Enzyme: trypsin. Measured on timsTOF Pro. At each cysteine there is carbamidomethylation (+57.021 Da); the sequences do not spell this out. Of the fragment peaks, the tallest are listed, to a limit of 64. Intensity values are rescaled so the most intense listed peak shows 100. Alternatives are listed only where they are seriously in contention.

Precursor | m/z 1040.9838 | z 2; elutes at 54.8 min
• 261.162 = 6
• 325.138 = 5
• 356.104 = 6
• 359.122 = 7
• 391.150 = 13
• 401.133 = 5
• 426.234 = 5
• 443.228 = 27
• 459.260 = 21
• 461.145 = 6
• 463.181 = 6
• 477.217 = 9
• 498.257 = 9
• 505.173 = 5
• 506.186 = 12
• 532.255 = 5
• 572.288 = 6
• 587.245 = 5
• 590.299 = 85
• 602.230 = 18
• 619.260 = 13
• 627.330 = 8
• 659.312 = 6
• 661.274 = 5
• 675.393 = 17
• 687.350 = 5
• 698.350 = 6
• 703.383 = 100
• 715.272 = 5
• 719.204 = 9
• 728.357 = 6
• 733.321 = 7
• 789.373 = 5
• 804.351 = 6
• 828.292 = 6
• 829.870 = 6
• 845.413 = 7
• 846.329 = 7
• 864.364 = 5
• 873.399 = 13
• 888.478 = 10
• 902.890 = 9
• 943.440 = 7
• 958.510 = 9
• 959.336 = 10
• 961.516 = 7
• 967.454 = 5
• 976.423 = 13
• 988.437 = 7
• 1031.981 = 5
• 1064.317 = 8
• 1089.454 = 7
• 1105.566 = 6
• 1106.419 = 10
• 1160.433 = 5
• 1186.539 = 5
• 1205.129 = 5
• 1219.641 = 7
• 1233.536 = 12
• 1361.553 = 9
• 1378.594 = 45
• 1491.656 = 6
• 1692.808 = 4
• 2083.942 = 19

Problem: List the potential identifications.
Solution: {"FIPTMLPSAFNENLDENE": 0.99}

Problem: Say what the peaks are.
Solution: 261.162 -> b(2); 359.122 -> int(DEN); 391.150 -> y(3); 459.260 -> b(4); 572.288 -> b(5)-H2O; 590.299 -> b(5); 602.230 -> y(5)-NH3; 619.260 -> y(5); 675.393 -> a(6); 703.383 -> b(6); 958.510 -> b(9); 1031.981 -> p-H2O²⁺; 1105.566 -> b(10); 1106.419 -> y(9)-NH3; 1219.641 -> b(11); 1361.553 -> y(12)-NH3; 1378.594 -> y(12); 1491.656 -> y(13)